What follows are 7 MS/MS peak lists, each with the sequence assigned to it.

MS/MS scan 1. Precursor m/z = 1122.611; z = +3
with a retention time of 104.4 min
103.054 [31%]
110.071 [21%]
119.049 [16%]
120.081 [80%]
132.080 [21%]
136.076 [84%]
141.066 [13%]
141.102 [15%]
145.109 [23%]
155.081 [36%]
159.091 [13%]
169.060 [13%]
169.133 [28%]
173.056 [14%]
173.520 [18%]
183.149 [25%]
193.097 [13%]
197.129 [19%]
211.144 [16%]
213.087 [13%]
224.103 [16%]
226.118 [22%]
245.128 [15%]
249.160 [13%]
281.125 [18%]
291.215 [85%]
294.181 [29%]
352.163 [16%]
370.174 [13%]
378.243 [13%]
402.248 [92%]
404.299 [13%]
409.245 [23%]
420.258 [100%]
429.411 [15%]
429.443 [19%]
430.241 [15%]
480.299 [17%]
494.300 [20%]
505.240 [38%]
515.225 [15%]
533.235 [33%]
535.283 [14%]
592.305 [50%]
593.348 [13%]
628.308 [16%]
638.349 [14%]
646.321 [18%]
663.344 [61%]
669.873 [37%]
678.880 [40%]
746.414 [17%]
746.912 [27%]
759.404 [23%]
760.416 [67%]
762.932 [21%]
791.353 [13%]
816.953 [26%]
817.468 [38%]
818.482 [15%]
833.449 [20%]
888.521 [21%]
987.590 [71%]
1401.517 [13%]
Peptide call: (itraq4)-VK(itraq4)WDAVPGASGYLILYAPLTEGLAGDEK(itraq4)
Confidence in the match: very likely
Peak assignments:
103.054 [31%] "?"
110.071 [21%] "?"
119.049 [16%] "?"
120.081 [80%] "?"
132.080 [21%] "?"
136.076 [84%] "imm Y"
141.066 [13%] "?"
141.102 [15%] "?"
145.109 [23%] "whole tag"
155.081 [36%] "int. PG"
159.091 [13%] "imm W"
169.060 [13%] "?"
169.133 [28%] "int. VP-CO"
173.056 [14%] "int. GD"
173.520 [18%] "?"
183.149 [25%] "int. PL-CO"
193.097 [13%] "?"
197.129 [19%] "int. VP"
211.144 [16%] "int. PL"
213.087 [13%] "?"
224.103 [16%] "?"
226.118 [22%] "int. PGA"
245.128 [15%] "?"
249.160 [13%] "?"
281.125 [18%] "?"
291.215 [85%] "y1"
294.181 [29%] "?"
352.163 [16%] "?"
370.174 [13%] "int. PGASG"
378.243 [13%] "?"
402.248 [92%] "y2-H2O"
404.299 [13%] "?"
409.245 [23%] "b4^2+"
420.258 [100%] "y2"
429.411 [15%] "?"
429.443 [19%] "?"
430.241 [15%] "?"
480.299 [17%] "?"
494.300 [20%] "b6^2+"
505.240 [38%] "?"
515.225 [15%] "?"
533.235 [33%] "int. PGASGY"
535.283 [14%] "y3"
592.305 [50%] "y4"
593.348 [13%] "?"
628.308 [16%] "?"
638.349 [14%] "?"
646.321 [18%] "y5-NH3"
663.344 [61%] "y5"
669.873 [37%] "b11-H2O^2+"
678.880 [40%] "b11^2+"
746.414 [17%] "?"
746.912 [27%] "?"
759.404 [23%] "y6-NH3"
760.416 [67%] "b12^2+"
762.932 [21%] "?"
791.353 [13%] "?"
816.953 [26%] "b13^2+"
817.468 [38%] "?"
818.482 [15%] "?"
833.449 [20%] "y7"
888.521 [21%] "b5"
987.590 [71%] "b6"
1401.517 [13%] "?"

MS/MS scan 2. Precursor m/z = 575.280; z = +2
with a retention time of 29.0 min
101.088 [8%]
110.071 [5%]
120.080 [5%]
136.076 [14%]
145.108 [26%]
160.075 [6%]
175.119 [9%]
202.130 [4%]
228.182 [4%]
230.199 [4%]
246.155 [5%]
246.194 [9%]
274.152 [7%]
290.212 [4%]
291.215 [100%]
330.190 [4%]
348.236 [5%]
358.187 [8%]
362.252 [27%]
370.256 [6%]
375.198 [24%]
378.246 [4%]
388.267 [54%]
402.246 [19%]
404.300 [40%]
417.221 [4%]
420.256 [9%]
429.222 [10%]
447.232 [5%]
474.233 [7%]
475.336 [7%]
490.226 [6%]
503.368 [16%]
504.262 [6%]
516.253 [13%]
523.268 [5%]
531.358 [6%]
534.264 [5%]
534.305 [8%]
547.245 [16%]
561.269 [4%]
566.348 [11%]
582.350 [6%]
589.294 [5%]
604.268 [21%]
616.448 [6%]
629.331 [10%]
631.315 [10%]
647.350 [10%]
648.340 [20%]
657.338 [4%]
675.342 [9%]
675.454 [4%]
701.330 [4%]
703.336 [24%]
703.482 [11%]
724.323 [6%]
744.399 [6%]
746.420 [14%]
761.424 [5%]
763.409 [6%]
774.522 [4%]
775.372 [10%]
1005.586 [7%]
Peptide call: (itraq4)-ETWVDAER
Confidence in the match: very likely
Peak assignments:
101.088 [8%] "?"
110.071 [5%] "?"
120.080 [5%] "?"
136.076 [14%] "?"
145.108 [26%] "whole tag"
160.075 [6%] "?"
175.119 [9%] "y1"
202.130 [4%] "?"
228.182 [4%] "?"
230.199 [4%] "?"
246.155 [5%] "a1"
246.194 [9%] "?"
274.152 [7%] "b1"
290.212 [4%] "?"
291.215 [100%] "?"
330.190 [4%] "?"
348.236 [5%] "?"
358.187 [8%] "?"
362.252 [27%] "?"
370.256 [6%] "?"
375.198 [24%] "b2"
378.246 [4%] "?"
388.267 [54%] "?"
402.246 [19%] "?"
404.300 [40%] "?"
417.221 [4%] "?"
420.256 [9%] "?"
429.222 [10%] "?"
447.232 [5%] "?"
474.233 [7%] "?"
475.336 [7%] "?"
490.226 [6%] "y4"
503.368 [16%] "?"
504.262 [6%] "?"
516.253 [13%] "?"
523.268 [5%] "?"
531.358 [6%] "?"
534.264 [5%] "?"
534.305 [8%] "?"
547.245 [16%] "?"
561.269 [4%] "?"
566.348 [11%] "?"
582.350 [6%] "?"
589.294 [5%] "y5"
604.268 [21%] "?"
616.448 [6%] "?"
629.331 [10%] "?"
631.315 [10%] "?"
647.350 [10%] "?"
648.340 [20%] "?"
657.338 [4%] "?"
675.342 [9%] "?"
675.454 [4%] "?"
701.330 [4%] "?"
703.336 [24%] "?"
703.482 [11%] "?"
724.323 [6%] "?"
744.399 [6%] "?"
746.420 [14%] "?"
761.424 [5%] "?"
763.409 [6%] "?"
774.522 [4%] "?"
775.372 [10%] "b5"
1005.586 [7%] "?"

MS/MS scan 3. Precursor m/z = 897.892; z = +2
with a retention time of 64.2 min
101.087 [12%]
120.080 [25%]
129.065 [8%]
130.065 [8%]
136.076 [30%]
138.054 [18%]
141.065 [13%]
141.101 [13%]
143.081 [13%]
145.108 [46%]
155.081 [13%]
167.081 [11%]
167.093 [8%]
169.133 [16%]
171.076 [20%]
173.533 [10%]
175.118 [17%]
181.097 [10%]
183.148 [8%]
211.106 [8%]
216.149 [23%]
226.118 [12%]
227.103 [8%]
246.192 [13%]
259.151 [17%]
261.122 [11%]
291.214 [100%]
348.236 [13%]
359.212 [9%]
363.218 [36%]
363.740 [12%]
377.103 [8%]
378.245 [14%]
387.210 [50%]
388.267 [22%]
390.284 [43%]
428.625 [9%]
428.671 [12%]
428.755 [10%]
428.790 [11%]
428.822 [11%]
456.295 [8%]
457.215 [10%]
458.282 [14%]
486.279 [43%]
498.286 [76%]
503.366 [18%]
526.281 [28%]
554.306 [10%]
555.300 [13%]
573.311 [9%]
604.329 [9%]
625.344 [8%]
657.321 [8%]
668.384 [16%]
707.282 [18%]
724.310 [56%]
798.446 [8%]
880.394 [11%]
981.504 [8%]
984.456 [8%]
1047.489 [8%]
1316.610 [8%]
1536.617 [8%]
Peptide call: (itraq4)-AFYMEEGVPYC(cam)ER
Confidence in the match: near certain
Peak assignments:
101.087 [12%] "?"
120.080 [25%] "imm F"
129.065 [8%] "?"
130.065 [8%] "?"
136.076 [30%] "imm Y"
138.054 [18%] "?"
141.065 [13%] "?"
141.101 [13%] "?"
143.081 [13%] "?"
145.108 [46%] "?"
155.081 [13%] "?"
167.081 [11%] "?"
167.093 [8%] "?"
169.133 [16%] "?"
171.076 [20%] "?"
173.533 [10%] "?"
175.118 [17%] "y1"
181.097 [10%] "?"
183.148 [8%] "?"
211.106 [8%] "?"
216.149 [23%] "b1"
226.118 [12%] "?"
227.103 [8%] "?"
246.192 [13%] "?"
259.151 [17%] "?"
261.122 [11%] "?"
291.214 [100%] "?"
348.236 [13%] "?"
359.212 [9%] "?"
363.218 [36%] "b2"
363.740 [12%] "?"
377.103 [8%] "?"
378.245 [14%] "?"
387.210 [50%] "?"
388.267 [22%] "?"
390.284 [43%] "?"
428.625 [9%] "?"
428.671 [12%] "?"
428.755 [10%] "?"
428.790 [11%] "?"
428.822 [11%] "?"
456.295 [8%] "?"
457.215 [10%] "?"
458.282 [14%] "?"
486.279 [43%] "?"
498.286 [76%] "a3"
503.366 [18%] "?"
526.281 [28%] "b3"
554.306 [10%] "?"
555.300 [13%] "?"
573.311 [9%] "?"
604.329 [9%] "?"
625.344 [8%] "?"
657.321 [8%] "b4"
668.384 [16%] "?"
707.282 [18%] "y5-NH3"
724.310 [56%] "y5"
798.446 [8%] "?"
880.394 [11%] "y7"
981.504 [8%] "?"
984.456 [8%] "?"
1047.489 [8%] "?"
1316.610 [8%] "?"
1536.617 [8%] "?"

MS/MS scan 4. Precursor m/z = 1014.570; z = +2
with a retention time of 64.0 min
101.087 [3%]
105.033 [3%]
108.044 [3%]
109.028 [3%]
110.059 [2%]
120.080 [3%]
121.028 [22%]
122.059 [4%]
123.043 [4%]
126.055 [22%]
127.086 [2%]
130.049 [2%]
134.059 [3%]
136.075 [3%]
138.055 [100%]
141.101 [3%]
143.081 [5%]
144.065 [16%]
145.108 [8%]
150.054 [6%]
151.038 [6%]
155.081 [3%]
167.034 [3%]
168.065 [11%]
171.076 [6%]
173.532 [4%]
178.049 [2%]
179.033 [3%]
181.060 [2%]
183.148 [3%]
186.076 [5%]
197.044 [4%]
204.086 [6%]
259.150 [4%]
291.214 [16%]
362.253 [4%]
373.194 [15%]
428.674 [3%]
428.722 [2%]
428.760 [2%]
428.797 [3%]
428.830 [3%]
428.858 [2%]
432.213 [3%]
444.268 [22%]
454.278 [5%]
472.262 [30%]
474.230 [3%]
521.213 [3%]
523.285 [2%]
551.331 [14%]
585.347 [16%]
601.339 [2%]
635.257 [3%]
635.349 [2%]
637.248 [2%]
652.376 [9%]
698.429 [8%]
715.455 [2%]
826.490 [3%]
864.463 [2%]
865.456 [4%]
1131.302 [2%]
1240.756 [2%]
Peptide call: (itraq4)-NNVILQPLQPDTPYK(itraq4)
Confidence in the match: near certain
Peak assignments:
101.087 [3%] "?"
105.033 [3%] "?"
108.044 [3%] "?"
109.028 [3%] "?"
110.059 [2%] "?"
120.080 [3%] "?"
121.028 [22%] "?"
122.059 [4%] "?"
123.043 [4%] "?"
126.055 [22%] "?"
127.086 [2%] "?"
130.049 [2%] "?"
134.059 [3%] "?"
136.075 [3%] "imm Y"
138.055 [100%] "?"
141.101 [3%] "?"
143.081 [5%] "?"
144.065 [16%] "?"
145.108 [8%] "whole tag"
150.054 [6%] "?"
151.038 [6%] "?"
155.081 [3%] "?"
167.034 [3%] "?"
168.065 [11%] "?"
171.076 [6%] "?"
173.532 [4%] "?"
178.049 [2%] "?"
179.033 [3%] "?"
181.060 [2%] "?"
183.148 [3%] "?"
186.076 [5%] "?"
197.044 [4%] "?"
204.086 [6%] "?"
259.150 [4%] "b1"
291.214 [16%] "y1"
362.253 [4%] "?"
373.194 [15%] "b2"
428.674 [3%] "?"
428.722 [2%] "?"
428.760 [2%] "?"
428.797 [3%] "?"
428.830 [3%] "?"
428.858 [2%] "?"
432.213 [3%] "?"
444.268 [22%] "a3"
454.278 [5%] "y2"
472.262 [30%] "b3"
474.230 [3%] "?"
521.213 [3%] "?"
523.285 [2%] "?"
551.331 [14%] "y3"
585.347 [16%] "b4"
601.339 [2%] "?"
635.257 [3%] "?"
635.349 [2%] "y4-NH3"
637.248 [2%] "?"
652.376 [9%] "y4"
698.429 [8%] "b5"
715.455 [2%] "?"
826.490 [3%] "b6"
864.463 [2%] "y6"
865.456 [4%] "?"
1131.302 [2%] "?"
1240.756 [2%] "?"

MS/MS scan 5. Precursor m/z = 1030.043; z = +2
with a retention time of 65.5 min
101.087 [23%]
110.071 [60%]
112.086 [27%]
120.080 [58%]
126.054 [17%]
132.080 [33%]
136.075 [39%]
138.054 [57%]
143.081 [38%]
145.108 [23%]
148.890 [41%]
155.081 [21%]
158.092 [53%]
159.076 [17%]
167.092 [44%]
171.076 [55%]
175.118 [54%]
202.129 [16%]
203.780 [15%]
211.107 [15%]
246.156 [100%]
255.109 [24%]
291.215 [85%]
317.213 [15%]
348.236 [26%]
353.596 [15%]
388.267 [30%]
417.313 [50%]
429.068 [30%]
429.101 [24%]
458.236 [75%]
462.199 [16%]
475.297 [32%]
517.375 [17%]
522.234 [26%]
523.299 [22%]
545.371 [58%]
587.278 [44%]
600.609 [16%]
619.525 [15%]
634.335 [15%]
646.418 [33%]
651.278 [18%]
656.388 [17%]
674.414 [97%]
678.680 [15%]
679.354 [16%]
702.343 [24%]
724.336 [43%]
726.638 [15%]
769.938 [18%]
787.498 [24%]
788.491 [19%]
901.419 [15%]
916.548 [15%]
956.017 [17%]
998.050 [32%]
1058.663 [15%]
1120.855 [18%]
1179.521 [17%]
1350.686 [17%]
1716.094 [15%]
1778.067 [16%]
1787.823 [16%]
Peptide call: (itraq4)-K(itraq4)QELEEILHEM(ox)EAR
Confidence in the match: near certain
Peak assignments:
101.087 [23%] "?"
110.071 [60%] "imm H"
112.086 [27%] "imm R-NH3"
120.080 [58%] "?"
126.054 [17%] "?"
132.080 [33%] "?"
136.075 [39%] "?"
138.054 [57%] "?"
143.081 [38%] "?"
145.108 [23%] "?"
148.890 [41%] "?"
155.081 [21%] "?"
158.092 [53%] "y1-NH3"
159.076 [17%] "?"
167.092 [44%] "?"
171.076 [55%] "?"
175.118 [54%] "y1"
202.129 [16%] "?"
203.780 [15%] "?"
211.107 [15%] "?"
246.156 [100%] "y2"
255.109 [24%] "?"
291.215 [85%] "?"
317.213 [15%] "?"
348.236 [26%] "?"
353.596 [15%] "?"
388.267 [30%] "?"
417.313 [50%] "b1"
429.068 [30%] "?"
429.101 [24%] "?"
458.236 [75%] "y4-CH4SO"
462.199 [16%] "?"
475.297 [32%] "?"
517.375 [17%] "a2"
522.234 [26%] "y4"
523.299 [22%] "?"
545.371 [58%] "b2"
587.278 [44%] "y5-CH4SO"
600.609 [16%] "?"
619.525 [15%] "?"
634.335 [15%] "?"
646.418 [33%] "a3"
651.278 [18%] "y5"
656.388 [17%] "b3-H2O"
674.414 [97%] "b3"
678.680 [15%] "?"
679.354 [16%] "?"
702.343 [24%] "?"
724.336 [43%] "y6-CH4SO"
726.638 [15%] "?"
769.938 [18%] "?"
787.498 [24%] "b4"
788.491 [19%] "?"
901.419 [15%] "y7"
916.548 [15%] "b5"
956.017 [17%] "?"
998.050 [32%] "p-CH4SO^2+"
1058.663 [15%] "?"
1120.855 [18%] "?"
1179.521 [17%] "?"
1350.686 [17%] "?"
1716.094 [15%] "?"
1778.067 [16%] "?"
1787.823 [16%] "?"

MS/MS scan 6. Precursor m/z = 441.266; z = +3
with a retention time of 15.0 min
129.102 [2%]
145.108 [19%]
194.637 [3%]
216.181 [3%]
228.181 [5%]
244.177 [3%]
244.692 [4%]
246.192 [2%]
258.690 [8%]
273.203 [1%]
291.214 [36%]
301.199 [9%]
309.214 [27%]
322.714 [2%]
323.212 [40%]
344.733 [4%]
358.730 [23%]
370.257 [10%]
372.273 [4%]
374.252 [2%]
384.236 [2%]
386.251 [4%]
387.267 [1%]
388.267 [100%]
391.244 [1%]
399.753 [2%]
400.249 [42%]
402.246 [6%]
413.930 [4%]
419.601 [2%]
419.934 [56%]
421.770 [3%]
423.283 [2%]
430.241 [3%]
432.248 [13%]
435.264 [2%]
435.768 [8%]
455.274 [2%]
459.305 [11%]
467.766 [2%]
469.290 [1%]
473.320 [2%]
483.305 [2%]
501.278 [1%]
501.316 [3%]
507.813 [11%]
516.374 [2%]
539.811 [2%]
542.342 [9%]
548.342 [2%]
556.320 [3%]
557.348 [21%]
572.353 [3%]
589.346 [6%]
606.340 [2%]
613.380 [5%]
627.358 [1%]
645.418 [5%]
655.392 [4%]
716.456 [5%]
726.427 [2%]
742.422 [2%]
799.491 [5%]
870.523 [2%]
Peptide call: (itraq4)-VK(itraq4)EAM(ox)APK(itraq4)
Confidence in the match: near certain
Peak assignments:
129.102 [2%] "?"
145.108 [19%] "whole tag"
194.637 [3%] "y2^2+"
216.181 [3%] "a1"
228.181 [5%] "?"
244.177 [3%] "b1"
244.692 [4%] "?"
246.192 [2%] "?"
258.690 [8%] "b2^2+"
273.203 [1%] "y1-H2O"
291.214 [36%] "y1"
301.199 [9%] "?"
309.214 [27%] "?"
322.714 [2%] "?"
323.212 [40%] "b3^2+"
344.733 [4%] "?"
358.730 [23%] "b4^2+"
370.257 [10%] "y2-H2O"
372.273 [4%] "?"
374.252 [2%] "int. K(itraq4)E-CO"
384.236 [2%] "int. K(itraq4)E-H2O"
386.251 [4%] "?"
387.267 [1%] "?"
388.267 [100%] "y2"
391.244 [1%] "?"
399.753 [2%] "?"
400.249 [42%] "?"
402.246 [6%] "int. K(itraq4)E"
413.930 [4%] "?"
419.601 [2%] "?"
419.934 [56%] "p-CH4SO^3+"
421.770 [3%] "?"
423.283 [2%] "?"
430.241 [3%] "?"
432.248 [13%] "b5^2+"
435.264 [2%] "p-H2O^3+"
435.768 [8%] "?"
455.274 [2%] "?"
459.305 [11%] "y3"
467.766 [2%] "b6^2+"
469.290 [1%] "?"
473.320 [2%] "?"
483.305 [2%] "?"
501.278 [1%] "?"
501.316 [3%] "?"
507.813 [11%] "y7-CH4SO^2+"
516.374 [2%] "b2"
539.811 [2%] "y7^2+"
542.342 [9%] "y4-CH4SO"
548.342 [2%] "?"
556.320 [3%] "?"
557.348 [21%] "?"
572.353 [3%] "?"
589.346 [6%] "?"
606.340 [2%] "y4"
613.380 [5%] "y5-CH4SO"
627.358 [1%] "?"
645.418 [5%] "b3"
655.392 [4%] "?"
716.456 [5%] "b4"
726.427 [2%] "?"
742.422 [2%] "y6-CH4SO"
799.491 [5%] "b5-CH4SO"
870.523 [2%] "b6-CH4SO"

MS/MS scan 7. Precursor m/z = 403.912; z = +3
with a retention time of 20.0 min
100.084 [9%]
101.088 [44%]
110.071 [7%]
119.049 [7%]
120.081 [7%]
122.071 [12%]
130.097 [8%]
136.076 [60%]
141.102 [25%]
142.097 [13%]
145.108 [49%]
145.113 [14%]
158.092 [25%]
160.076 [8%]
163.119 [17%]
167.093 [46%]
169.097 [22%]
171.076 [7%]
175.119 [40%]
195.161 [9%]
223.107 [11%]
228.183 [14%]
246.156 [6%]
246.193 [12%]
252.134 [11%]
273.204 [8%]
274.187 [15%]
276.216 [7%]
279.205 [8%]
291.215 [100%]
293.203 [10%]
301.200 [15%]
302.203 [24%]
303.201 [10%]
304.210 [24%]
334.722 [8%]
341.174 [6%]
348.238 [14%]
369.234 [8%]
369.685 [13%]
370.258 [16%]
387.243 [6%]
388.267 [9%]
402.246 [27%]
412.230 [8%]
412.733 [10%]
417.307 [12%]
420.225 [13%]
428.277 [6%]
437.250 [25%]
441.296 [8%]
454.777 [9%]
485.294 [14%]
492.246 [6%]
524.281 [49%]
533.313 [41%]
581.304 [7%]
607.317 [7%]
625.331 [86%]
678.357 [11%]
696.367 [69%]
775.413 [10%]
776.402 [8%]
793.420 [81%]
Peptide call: (itraq4)-K(itraq4)PATSYVR
Confidence in the match: near certain
Peak assignments:
100.084 [9%] "?"
101.088 [44%] "?"
110.071 [7%] "?"
119.049 [7%] "?"
120.081 [7%] "?"
122.071 [12%] "?"
130.097 [8%] "?"
136.076 [60%] "imm Y"
141.102 [25%] "int. PA-CO"
142.097 [13%] "?"
145.108 [49%] "whole tag"
145.113 [14%] "?"
158.092 [25%] "y1-NH3"
160.076 [8%] "?"
163.119 [17%] "?"
167.093 [46%] "?"
169.097 [22%] "int. PA"
171.076 [7%] "?"
175.119 [40%] "y1"
195.161 [9%] "?"
223.107 [11%] "?"
228.183 [14%] "?"
246.156 [6%] "?"
246.193 [12%] "?"
252.134 [11%] "?"
273.204 [8%] "?"
274.187 [15%] "y2"
276.216 [7%] "?"
279.205 [8%] "?"
291.215 [100%] "?"
293.203 [10%] "b3^2+"
301.200 [15%] "?"
302.203 [24%] "?"
303.201 [10%] "?"
304.210 [24%] "?"
334.722 [8%] "b4-H2O^2+"
341.174 [6%] "?"
348.238 [14%] "?"
369.234 [8%] "?"
369.685 [13%] "?"
370.258 [16%] "?"
387.243 [6%] "b5^2+"
388.267 [9%] "?"
402.246 [27%] "?"
412.230 [8%] "?"
412.733 [10%] "?"
417.307 [12%] "b1"
420.225 [13%] "y3-NH3"
428.277 [6%] "?"
437.250 [25%] "y3"
441.296 [8%] "?"
454.777 [9%] "?"
485.294 [14%] "?"
492.246 [6%] "?"
524.281 [49%] "y4"
533.313 [41%] "?"
581.304 [7%] "?"
607.317 [7%] "y5-H2O"
625.331 [86%] "y5"
678.357 [11%] "y6-H2O"
696.367 [69%] "y6"
775.413 [10%] "y7-H2O"
776.402 [8%] "?"
793.420 [81%] "y7"

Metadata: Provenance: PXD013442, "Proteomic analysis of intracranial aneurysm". Sample origin: Homo sapiens. The study examines the proteomic basis of intracranial aneurysm formation, rupture and subsequent cerebral vasospasm. Pooled brain vessel tissue and serum from three patient subgroups with intracranial aneurysm and a control group without cerebrovascular disorder were compared by iTRAQ labelling, with each run holding all four groups. The sample: material: brain vessel tissue; groups in itraq mix: control and three intracranial aneurysm subgroups (pooled). The sample was digested using trypsin. Instrument: LTQ Orbitrap, HCD.